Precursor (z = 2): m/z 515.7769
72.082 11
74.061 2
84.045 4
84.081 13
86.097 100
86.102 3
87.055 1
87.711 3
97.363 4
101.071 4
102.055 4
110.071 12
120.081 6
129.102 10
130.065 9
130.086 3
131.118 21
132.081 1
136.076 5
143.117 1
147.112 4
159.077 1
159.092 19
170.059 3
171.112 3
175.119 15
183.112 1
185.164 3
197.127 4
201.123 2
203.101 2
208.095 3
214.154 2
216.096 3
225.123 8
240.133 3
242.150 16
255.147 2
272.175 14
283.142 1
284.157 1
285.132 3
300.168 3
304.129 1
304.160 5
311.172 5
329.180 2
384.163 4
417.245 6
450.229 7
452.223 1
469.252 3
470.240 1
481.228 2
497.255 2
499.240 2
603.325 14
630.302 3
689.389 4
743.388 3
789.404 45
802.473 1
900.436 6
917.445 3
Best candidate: LQWWIER
Confidence: 99%
Alternatives: none close
PTMs: none
Error: -0.3 ppm
Explained intensity: 56%
Protein: Squalene/phytoene synthase (Pden_4061, A1B9D3)
Organism: Paracoccus denitrificans
Neutral mass: 1029.539 Da
What each peak is: 175.119 (y1+); 304.160 (y2+); 417.245 (y3+); 603.325 (y4+); 789.404 (y5+); 242.150 (b2+); 900.436 (y6-NH3+); 450.229 (y6-H2O++); 225.123 (b2-NH3+); 214.154 (a2+); 84.045 (E-H2O immonium); 86.097 (L/I immonium); 101.071 (Q immonium); 102.055 (E immonium); 159.092 (W immonium)

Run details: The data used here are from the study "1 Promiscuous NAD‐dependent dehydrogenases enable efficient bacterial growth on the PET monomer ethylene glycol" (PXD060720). The sample originates from Paracoccus denitrificans SD1. The sample: material: cells. Protease used: trypsin. The peptide ions were fragmented by HCD; the mass spectrometer was Orbitrap Exploris 480.